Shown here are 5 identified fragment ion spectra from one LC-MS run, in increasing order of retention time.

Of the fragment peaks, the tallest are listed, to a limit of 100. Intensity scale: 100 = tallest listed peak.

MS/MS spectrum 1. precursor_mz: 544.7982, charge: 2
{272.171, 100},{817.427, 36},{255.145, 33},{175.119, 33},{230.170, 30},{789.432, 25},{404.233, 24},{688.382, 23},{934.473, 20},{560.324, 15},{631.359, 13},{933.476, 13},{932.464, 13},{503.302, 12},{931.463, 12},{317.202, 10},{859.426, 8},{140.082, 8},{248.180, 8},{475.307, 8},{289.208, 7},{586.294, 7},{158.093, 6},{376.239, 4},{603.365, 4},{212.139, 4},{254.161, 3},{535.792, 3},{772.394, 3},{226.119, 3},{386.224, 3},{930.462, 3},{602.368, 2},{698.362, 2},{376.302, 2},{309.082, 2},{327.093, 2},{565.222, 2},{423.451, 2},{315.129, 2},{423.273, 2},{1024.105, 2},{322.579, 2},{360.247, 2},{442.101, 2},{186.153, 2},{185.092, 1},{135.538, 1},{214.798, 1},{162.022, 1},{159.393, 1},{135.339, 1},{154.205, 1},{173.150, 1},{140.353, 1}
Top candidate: [+229.1629]-SSVGAGEPR (0.99)
Fragment annotation:
158.093 → y1-NH3
175.119 → y1
230.170 → intact tag
254.161 → y2-H2O
255.145 → y2-NH3
272.171 → y2
289.208 → a1
315.129 → internal GAGE
317.202 → b1
376.239 → a2
386.224 → b2-H2O
404.233 → b2
475.307 → a3
503.302 → b3
535.792 → parent-H2O++
560.324 → b4
586.294 → y6
603.365 → a5
631.359 → b5
688.382 → b6
772.394 → y8
789.432 → a7
817.427 → b7

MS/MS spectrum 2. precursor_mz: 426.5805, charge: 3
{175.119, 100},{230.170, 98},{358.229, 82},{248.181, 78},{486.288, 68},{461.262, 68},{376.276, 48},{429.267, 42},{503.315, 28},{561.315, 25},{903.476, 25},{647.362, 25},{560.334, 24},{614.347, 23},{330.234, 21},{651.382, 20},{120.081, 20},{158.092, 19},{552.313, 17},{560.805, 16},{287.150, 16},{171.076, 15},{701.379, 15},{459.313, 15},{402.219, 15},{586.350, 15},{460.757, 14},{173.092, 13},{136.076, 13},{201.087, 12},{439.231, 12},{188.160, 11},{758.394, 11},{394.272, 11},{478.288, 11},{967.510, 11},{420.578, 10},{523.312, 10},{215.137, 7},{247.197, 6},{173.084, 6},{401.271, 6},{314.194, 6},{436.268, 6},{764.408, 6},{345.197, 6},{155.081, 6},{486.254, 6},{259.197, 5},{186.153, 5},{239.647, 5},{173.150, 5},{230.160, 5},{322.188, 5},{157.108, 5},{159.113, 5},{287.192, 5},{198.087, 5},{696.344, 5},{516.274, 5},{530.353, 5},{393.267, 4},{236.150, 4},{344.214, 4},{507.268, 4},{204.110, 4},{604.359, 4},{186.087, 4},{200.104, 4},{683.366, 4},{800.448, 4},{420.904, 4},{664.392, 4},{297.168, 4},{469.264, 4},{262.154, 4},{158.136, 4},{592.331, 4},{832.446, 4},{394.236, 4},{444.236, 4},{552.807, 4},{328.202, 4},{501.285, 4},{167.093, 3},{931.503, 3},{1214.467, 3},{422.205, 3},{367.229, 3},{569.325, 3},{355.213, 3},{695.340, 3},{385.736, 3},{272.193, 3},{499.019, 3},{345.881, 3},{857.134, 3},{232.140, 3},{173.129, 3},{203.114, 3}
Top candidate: [+229.1629]-QAGQSVFRR (0.99)
Fragment annotation:
120.081 → imm(F)
157.108 → y1-H2O
158.092 → y1-NH3
175.119 → y1
186.087 → internal GQ
230.170 → intact tag
239.647 → y3++
314.194 → y2-NH3
330.234 → a1
358.229 → b1
401.271 → a2
420.578 → parent-H2O+++
420.904 → parent-NH3+++
429.267 → b2
460.757 → y8++
461.262 → y3-NH3
469.264 → b3-NH3
478.288 → y3
486.288 → b3
552.313 → b8++
560.334 → y4-NH3
586.350 → a4
614.347 → b4
647.362 → y5-NH3
664.392 → y5
683.366 → b5-H2O
701.379 → b5
800.448 → b6
832.446 → y7-NH3
903.476 → y8-NH3

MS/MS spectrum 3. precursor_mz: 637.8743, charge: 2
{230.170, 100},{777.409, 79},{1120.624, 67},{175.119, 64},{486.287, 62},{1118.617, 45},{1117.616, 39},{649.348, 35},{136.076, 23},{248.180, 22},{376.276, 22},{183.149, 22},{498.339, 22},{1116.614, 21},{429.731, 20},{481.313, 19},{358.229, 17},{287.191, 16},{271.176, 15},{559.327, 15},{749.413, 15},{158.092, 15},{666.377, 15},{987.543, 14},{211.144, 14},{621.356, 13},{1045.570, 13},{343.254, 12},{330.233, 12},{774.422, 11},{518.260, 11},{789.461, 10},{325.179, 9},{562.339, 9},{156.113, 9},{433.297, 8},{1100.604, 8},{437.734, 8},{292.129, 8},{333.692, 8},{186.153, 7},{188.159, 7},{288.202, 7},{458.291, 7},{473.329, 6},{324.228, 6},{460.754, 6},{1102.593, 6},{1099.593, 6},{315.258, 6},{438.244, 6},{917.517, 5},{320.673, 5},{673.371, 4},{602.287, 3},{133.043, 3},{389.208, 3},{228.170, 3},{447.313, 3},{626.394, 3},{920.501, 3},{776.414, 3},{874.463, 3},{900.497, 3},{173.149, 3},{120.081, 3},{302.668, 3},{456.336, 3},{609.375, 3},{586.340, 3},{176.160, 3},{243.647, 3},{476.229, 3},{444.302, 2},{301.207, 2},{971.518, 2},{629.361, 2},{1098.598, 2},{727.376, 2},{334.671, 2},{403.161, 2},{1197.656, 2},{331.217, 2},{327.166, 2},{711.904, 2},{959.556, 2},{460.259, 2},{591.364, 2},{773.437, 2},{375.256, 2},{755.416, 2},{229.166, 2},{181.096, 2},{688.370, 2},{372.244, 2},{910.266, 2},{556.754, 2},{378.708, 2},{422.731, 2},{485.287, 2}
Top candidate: [+229.1629]-GAQYQPILR (0.99)
Fragment annotation:
136.076 → imm(Y)
158.092 → y1-NH3
175.119 → y1
230.170 → intact tag
271.176 → y2-NH3
287.191 → b1
288.202 → y2
324.228 → internal PIL
330.233 → a2
358.229 → b2
458.291 → a3
481.313 → y4-NH3
486.287 → b3
498.339 → y4
609.375 → y5-NH3
621.356 → a4
626.394 → y5
629.361 → parent-NH3++
649.348 → b4
749.413 → a5
777.409 → b5
789.461 → y6
874.463 → b6
900.497 → y7-NH3
917.517 → y7
959.556 → a7
987.543 → b7

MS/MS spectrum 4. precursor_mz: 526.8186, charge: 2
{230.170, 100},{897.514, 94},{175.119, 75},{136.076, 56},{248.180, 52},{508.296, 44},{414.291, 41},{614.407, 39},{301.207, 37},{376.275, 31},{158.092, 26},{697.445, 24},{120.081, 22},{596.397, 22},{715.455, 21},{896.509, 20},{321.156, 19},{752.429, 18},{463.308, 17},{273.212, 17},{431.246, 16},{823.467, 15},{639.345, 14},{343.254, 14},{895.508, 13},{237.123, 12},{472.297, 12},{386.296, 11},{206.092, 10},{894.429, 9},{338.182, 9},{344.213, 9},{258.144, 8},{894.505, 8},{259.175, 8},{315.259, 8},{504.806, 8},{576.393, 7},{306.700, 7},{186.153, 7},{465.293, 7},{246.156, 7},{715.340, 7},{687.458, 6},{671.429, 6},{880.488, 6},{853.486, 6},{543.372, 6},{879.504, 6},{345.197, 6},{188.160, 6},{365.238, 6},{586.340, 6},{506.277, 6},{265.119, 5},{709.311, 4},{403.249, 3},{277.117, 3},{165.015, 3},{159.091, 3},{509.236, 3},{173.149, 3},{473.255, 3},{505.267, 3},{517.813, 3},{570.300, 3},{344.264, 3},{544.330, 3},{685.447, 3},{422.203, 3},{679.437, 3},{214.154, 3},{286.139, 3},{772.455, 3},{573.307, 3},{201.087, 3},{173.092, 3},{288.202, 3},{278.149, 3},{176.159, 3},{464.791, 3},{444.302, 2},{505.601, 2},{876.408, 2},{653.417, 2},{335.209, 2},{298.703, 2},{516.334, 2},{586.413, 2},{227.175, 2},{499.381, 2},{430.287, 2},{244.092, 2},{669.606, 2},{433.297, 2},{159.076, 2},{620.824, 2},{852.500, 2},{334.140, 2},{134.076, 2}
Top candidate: [+229.1629]-AILSTYR (0.90)
Fragment annotation:
136.076 → imm(Y)
158.092 → y1-NH3
175.119 → y1
230.170 → intact tag
273.212 → a1
301.207 → b1
321.156 → y2-NH3
338.182 → y2
386.296 → a2
414.291 → b2
422.203 → y3-NH3
499.381 → a3
509.236 → y4-NH3
517.813 → parent-H2O++
586.413 → a4
596.397 → b4-H2O
614.407 → b4
639.345 → y5
687.458 → a5
697.445 → b5-H2O
715.455 → b5
752.429 → y6

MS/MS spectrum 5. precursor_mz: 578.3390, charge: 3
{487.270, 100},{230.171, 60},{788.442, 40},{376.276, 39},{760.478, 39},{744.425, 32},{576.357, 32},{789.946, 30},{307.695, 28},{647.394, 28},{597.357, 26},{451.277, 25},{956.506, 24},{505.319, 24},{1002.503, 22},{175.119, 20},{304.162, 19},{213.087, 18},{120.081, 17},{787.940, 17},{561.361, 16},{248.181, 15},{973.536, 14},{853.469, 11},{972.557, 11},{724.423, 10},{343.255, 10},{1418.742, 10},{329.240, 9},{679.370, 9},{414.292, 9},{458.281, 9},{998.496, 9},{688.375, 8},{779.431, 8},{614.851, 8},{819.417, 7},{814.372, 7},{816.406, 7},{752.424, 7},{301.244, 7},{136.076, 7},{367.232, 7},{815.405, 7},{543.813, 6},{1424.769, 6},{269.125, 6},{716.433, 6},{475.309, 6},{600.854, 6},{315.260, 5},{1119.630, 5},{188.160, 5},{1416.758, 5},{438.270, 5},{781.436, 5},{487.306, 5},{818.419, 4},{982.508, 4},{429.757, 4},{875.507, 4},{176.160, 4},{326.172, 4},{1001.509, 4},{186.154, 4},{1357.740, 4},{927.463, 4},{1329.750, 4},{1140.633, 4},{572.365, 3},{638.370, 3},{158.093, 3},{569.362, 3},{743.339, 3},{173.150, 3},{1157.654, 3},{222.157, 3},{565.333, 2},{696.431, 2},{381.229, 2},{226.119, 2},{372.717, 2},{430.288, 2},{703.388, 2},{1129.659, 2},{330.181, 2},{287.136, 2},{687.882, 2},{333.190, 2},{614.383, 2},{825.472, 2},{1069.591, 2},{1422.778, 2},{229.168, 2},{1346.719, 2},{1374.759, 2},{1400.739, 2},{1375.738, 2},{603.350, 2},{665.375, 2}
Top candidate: [+229.1629]-VERFPDLAAEK[+229.1629] (0.99)
Fragment annotation:
120.081 → imm(F)
213.087 → internal PD
230.171 → intact tag
301.244 → a1
307.695 → b3++
326.172 → internal PDL
329.240 → b1
372.717 → b4-NH3++
376.276 → y1
381.229 → b4++
429.757 → b5++
430.288 → a2
458.281 → b2
487.270 → b6++
487.306 → y2-H2O
505.319 → y2
543.813 → b7++
576.357 → y3
597.357 → b3-NH3
614.383 → b3
614.851 → b9++
638.370 → y9++
647.394 → y4
679.370 → b10++
744.425 → b4-NH3
760.478 → y5
875.507 → y6
956.506 → b6-NH3
972.557 → y7
973.536 → b6
1069.591 → b7-NH3
1119.630 → y8
1129.659 → a8
1140.633 → b8-NH3
1157.654 → b8
1357.740 → b10

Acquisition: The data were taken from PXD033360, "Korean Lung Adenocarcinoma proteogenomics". Source organism: Homo sapiens. Protein digestion was performed with trypsin. Acquisition details: instrument Q Exactive, fragmentation HCD.